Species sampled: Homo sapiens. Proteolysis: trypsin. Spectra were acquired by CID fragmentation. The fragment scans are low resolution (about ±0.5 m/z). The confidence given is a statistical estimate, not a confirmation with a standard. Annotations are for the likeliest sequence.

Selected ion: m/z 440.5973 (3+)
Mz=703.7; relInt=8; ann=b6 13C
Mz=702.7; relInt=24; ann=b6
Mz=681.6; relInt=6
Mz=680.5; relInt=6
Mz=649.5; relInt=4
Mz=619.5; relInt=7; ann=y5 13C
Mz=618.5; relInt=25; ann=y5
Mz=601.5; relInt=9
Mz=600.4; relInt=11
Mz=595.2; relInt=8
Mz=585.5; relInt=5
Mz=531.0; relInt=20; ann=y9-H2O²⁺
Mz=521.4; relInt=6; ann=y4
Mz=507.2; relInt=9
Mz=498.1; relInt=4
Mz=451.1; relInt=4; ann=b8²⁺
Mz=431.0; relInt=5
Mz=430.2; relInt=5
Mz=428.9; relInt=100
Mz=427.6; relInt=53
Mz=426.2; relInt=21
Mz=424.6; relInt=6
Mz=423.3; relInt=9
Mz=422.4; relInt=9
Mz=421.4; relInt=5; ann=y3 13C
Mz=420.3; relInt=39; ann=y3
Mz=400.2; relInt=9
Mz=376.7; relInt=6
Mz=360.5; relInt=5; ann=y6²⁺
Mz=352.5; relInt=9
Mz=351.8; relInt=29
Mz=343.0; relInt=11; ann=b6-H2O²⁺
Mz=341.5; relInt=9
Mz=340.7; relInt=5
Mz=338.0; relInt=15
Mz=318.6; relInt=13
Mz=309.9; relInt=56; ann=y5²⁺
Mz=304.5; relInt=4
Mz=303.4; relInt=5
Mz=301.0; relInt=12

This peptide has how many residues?
11 residues long.

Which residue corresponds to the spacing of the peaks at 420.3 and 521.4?
They sit 101.1 apart, and that matches threonine (T) (residue mass 101.0).

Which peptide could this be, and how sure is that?
IKIVFTPTIC[Carbamidomethyl]K
Conf.: confident, 98%

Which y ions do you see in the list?
y3, y4, y5 and y6.

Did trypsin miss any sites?
Yes, 1: after K2.

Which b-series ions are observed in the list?
b6 and b8.

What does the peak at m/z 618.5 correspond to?
The peak at m/z 618.5 belongs to y5, i.e. the last 5 residues (PTICK), charge 1+.